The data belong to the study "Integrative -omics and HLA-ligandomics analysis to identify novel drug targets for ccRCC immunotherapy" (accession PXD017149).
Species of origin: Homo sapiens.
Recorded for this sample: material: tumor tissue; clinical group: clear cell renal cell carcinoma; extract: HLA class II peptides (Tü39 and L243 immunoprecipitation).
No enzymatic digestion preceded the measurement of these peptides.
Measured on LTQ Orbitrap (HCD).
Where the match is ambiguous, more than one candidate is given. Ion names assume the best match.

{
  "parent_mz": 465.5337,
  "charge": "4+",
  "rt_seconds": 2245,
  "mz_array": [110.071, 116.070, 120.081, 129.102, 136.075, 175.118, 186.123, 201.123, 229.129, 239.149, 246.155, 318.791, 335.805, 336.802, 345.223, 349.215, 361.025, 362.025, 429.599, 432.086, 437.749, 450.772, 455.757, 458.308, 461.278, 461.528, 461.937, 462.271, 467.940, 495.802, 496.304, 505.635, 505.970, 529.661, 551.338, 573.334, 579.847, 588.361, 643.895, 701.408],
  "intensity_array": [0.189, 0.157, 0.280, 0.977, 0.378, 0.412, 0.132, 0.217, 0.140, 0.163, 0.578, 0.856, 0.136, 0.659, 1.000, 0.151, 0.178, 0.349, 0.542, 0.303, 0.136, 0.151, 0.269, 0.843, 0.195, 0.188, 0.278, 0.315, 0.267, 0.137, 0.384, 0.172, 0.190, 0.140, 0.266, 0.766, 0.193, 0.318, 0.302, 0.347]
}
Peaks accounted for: 175.118 = y1 +R, 246.155 = y2 +A, 345.223 = y3 +V, 458.308 = y4 +L, 573.334 = y5 +D, 349.215 = b5++, 551.338 = b8++ +YLK, 579.847 = b9++ +G, 643.895 = b10++ +K, 429.599 = b10+++, 701.408 = b11++ +D, 467.940 = b11+++, 505.635 = b12+++ +L, 229.129 = y2-NH3, 239.149 = b2-NH3, 120.081 = b2-NH3++, 461.278 = prec-NH3++++, 186.123 = int KG, 462.271 = int YLKG, 136.075 = imm. Y, 461.528 = prec-NH3++++ isotope, 505.970 = b12+++ isotope
Best hit: VRVWRYLKGKDLVAR [0.99]
Mods: none
Chemical formula: C86H143N27O19
Share of listed intensity explained: 57%
Bonds covered: 8 of 14
Protein: Agrin (AGRN, O00468)
Protein positions: 68-82
Taxon: Homo sapiens